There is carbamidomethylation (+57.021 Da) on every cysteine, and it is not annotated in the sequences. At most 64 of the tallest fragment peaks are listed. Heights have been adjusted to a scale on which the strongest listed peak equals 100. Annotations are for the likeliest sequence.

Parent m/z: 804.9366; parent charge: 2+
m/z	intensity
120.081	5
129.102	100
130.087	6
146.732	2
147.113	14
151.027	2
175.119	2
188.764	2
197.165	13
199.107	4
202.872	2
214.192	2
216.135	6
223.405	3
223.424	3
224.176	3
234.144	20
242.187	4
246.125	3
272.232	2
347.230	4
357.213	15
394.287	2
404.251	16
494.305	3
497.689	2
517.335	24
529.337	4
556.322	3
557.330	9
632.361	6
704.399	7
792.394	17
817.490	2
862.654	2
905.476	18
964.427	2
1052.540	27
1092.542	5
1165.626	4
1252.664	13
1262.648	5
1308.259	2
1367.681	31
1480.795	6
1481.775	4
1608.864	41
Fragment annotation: 147.11: y1 +K; 234.14: y2 +S; 347.23: y3 +L; 404.25: y4 +G; 517.34: y5 +L; 632.36: y6 +D; 792.39: y7 +C; 905.48: y8 +I; 1052.54: y9 +F; 1165.63: y10 +L; 1252.66: y11 +S; 1367.68: y12 +D; 242.19: b2 +KI; 357.21: b3 +D; 557.33: b5 +SL; 704.40: b6 +F; 817.49: b7 +I; 1092.54: b9 +CD; 1262.65: b11 +LG; 129.10: y1-H2O; 130.09: y1-NH3; 216.14: y2-H2O; 224.18: b2-H2O; 214.19: a2; 529.34: a5; 1608.86: p; 120.08: Imm-F
Ranking:
- KIDSLFICDLGLSK | 99%
Molecular formula: C72H121N17O22S
Theoretical neutral mass: 1607.8593 Da
Intensity explained: 86%
Backbone bonds with an ion: 12 of 13
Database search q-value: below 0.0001
Protein: Putative phosphoesterase, DHHA1 (NVIE_010490, A0A060HIY7)
Protein positions: 123-136
Organism: Nitrososphaera viennensis
Observed mass: 1607.859 Da
Order not shown by the fragments: K1-I2

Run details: Biological source: Nitrososphaera viennensis EN76. Sample details: strain: EN76; material: cells; treatment: copper limitation (TETA chelator); time: 13 days; extract: TRIzol protein extract. The proteins underwent trypsin digestion. The instrument was Q Exactive Plus. Where isotope peaks gave a fragment's charge, it was converted to its singly charged m/z.